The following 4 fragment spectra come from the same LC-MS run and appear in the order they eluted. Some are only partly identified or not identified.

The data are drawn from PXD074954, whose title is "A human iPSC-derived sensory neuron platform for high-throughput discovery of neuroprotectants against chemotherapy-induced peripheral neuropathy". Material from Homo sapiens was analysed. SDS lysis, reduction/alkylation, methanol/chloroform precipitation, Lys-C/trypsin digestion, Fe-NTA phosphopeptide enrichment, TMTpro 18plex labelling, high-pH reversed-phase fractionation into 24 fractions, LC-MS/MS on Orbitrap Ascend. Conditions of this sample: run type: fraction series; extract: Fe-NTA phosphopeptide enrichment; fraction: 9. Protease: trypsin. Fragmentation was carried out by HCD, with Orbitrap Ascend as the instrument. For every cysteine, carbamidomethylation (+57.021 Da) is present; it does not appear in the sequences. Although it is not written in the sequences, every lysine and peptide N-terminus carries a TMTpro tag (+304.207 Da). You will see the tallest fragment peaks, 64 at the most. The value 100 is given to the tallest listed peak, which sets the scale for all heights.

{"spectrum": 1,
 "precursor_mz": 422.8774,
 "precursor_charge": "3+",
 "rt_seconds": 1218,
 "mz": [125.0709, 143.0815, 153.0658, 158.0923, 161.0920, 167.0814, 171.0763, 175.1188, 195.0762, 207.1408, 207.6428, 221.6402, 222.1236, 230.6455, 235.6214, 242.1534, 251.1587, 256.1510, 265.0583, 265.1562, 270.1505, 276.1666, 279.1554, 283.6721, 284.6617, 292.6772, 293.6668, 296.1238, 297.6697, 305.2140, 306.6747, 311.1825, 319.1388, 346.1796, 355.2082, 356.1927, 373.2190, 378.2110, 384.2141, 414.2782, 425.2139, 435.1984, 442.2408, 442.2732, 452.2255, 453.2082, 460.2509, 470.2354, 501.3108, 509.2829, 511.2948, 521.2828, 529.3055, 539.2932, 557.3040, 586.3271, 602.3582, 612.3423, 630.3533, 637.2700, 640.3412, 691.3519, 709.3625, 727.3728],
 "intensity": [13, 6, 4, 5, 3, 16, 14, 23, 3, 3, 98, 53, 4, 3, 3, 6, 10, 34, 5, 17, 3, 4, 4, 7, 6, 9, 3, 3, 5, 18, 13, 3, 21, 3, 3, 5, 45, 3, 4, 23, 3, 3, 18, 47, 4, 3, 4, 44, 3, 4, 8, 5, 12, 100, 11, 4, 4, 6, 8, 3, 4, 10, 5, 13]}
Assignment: HSTPS(+79.97)PTR (prob. 0.99)
Matched intensity: 60%
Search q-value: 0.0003
Organism: Homo sapiens
Order not fixed by the main ion series: P4-S5
What each peak is:
* 175.1188 = y(1)
* 276.1666 = y(2)
* 373.2190 = y(3)
* 637.2700 = y(5)
* 319.1388 = y(5)²⁺
* 442.2732 = b(1)
* 221.6402 = b(1)²⁺
* 529.3055 = b(2)
* 265.1562 = b(2)²⁺
* 630.3533 = b(3)
* 158.0923 = y(1)-NH3
* 355.2082 = y(3)-H2O
* 356.1927 = y(3)-NH3
* 442.2408 = y(4)-H3PO4
* 539.2932 = y(5)-H3PO4
* 270.1505 = y(5)-H3PO4²⁺
* 640.3412 = y(6)-H3PO4
* 727.3728 = y(7)-H3PO4
* 511.2948 = b(2)-H2O
* 256.1510 = b(2)-H2O²⁺
* 612.3423 = b(3)-H2O
* 306.6747 = b(3)-H2O²⁺
* 414.2782 = a(1)
* 501.3108 = a(2)
* 602.3582 = a(3)
* 265.0583 = int. PS(+79.97)
* 305.2140 = tag ion

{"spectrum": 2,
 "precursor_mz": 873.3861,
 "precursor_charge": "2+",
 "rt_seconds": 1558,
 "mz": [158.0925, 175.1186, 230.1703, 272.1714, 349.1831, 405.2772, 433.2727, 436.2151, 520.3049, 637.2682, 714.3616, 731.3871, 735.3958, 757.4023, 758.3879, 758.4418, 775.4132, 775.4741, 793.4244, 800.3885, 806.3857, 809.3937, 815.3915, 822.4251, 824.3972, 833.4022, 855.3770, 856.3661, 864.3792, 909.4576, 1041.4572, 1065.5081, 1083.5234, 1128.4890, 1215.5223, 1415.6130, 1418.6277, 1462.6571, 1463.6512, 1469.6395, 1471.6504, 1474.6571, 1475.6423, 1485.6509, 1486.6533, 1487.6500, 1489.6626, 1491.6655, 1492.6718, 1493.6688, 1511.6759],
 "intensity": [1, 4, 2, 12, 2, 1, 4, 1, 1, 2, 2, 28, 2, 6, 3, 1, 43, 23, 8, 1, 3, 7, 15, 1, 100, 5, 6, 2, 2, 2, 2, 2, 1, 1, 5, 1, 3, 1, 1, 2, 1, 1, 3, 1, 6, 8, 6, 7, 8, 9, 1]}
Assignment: QSSGASSS(+79.97)SFSSSR (prob. 0.40); or QSSGASSSS(+79.97)FSSSR (prob. 0.35); or QSSGASSSSFS(+79.97)SSR (prob. 0.15)
Organism: Homo sapiens
What each peak is (top candidate):
* 175.1186 = y(1)
* 349.1831 = y(3)
* 436.2151 = y(4)
* 433.2727 = b(1)
* 520.3049 = b(2)
* 735.3958 = b(5)
* 822.4251 = b(6)
* 909.4576 = b(7)
* 158.0925 = y(1)-NH3
* 1041.4572 = y(11)-H3PO4
* 1128.4890 = y(12)-H3PO4
* 1215.5223 = y(13)-H3PO4
* 1065.5081 = b(9)-H3PO4
* 405.2772 = a(1)
* 824.3972 = p-H3PO4²⁺
* 864.3792 = p-H2O²⁺

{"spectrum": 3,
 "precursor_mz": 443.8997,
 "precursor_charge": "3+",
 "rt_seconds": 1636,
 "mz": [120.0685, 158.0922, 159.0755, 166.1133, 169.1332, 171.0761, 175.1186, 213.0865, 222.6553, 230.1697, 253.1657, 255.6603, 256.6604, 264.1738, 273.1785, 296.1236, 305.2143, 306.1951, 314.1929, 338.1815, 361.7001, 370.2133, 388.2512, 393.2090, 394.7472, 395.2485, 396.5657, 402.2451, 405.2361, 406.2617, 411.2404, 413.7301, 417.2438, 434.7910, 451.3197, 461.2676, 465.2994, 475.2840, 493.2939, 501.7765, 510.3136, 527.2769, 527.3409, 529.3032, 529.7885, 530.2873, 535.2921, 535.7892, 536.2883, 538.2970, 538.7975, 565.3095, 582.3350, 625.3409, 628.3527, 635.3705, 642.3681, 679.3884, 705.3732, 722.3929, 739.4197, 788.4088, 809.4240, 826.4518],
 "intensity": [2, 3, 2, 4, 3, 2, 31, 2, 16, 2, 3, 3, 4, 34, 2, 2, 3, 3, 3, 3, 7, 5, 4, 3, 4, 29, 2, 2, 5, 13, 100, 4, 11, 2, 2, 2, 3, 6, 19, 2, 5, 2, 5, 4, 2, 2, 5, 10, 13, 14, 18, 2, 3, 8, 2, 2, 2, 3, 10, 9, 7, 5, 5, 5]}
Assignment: TSPDT(+79.97)LRR (prob. 0.99)
Matched intensity: 57%
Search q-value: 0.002
Organism: Homo sapiens
Order not fixed by the main ion series: P3-D4
What each peak is:
* 175.1186 = y(1)
* 166.1133 = y(2)²⁺
* 222.6553 = y(3)²⁺
* 406.2617 = b(1)
* 493.2939 = b(2)
* 705.3732 = b(4)
* 158.0922 = y(1)-NH3
* 314.1929 = y(2)-NH3
* 527.3409 = y(4)-H3PO4
* 264.1738 = y(4)-H3PO4²⁺
* 642.3681 = y(5)-H3PO4
* 739.4197 = y(6)-H3PO4
* 370.2133 = y(6)-H3PO4²⁺
* 826.4518 = y(7)-H3PO4
* 413.7301 = y(7)-H3PO4²⁺
* 475.2840 = b(2)-H2O
* 788.4088 = b(5)-H3PO4
* 529.3032 = b(7)-H3PO4²⁺
* 465.2994 = a(2)
* 411.2404 = p-H3PO4³⁺
* 213.0865 = int. PD
* 305.2143 = tag ion

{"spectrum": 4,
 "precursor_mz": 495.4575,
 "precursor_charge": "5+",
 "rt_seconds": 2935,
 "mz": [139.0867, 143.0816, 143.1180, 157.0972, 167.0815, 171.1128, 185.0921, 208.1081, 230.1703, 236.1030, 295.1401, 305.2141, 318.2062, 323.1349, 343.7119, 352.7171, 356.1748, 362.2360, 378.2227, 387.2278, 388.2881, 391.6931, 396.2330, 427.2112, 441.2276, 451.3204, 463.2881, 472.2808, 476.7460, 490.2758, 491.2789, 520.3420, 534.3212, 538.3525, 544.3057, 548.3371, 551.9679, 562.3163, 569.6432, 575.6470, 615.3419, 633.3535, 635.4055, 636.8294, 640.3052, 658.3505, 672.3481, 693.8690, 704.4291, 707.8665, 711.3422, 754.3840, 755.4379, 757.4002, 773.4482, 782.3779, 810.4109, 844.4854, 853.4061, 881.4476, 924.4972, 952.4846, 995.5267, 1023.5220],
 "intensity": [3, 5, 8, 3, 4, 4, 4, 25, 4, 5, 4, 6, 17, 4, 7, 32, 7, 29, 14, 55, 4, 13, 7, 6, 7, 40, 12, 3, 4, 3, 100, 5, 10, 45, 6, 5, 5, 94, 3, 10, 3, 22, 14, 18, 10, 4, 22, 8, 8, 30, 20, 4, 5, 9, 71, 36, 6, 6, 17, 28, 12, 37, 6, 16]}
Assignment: GEAAAERPGEAAVASS(+79.97)PSK (prob. 0.98)
Matched intensity: 54%
Organism: Homo sapiens
Order not fixed by the main ion series: A5-E10, A14-S16
What each peak is:
* 451.3204 = y(1)
* 538.3525 = y(2)
* 635.4055 = y(3)
* 318.2062 = y(3)²⁺
* 362.2360 = b(1)
* 491.2789 = b(2)
* 562.3163 = b(3)
* 633.3535 = b(4)
* 636.8294 = b(10)²⁺
* 672.3481 = b(11)²⁺
* 707.8665 = b(12)²⁺
* 757.4002 = b(13)²⁺
* 520.3420 = y(2)-H2O
* 704.4291 = y(4)-H3PO4
* 352.7171 = y(4)-H3PO4²⁺
* 396.2330 = y(5)-H3PO4²⁺
* 544.3057 = b(3)-H2O
* 615.3419 = b(4)-H2O
* 463.2881 = a(2)
* 534.3212 = a(3)
* 143.0816 = int. AA
* 143.1180 = int. AV-CO
* 157.0972 = int. PS-CO
* 167.0815 = int. PS-H2O
* 171.1128 = int. AV
* 185.0921 = int. PS
* 305.2141 = tag ion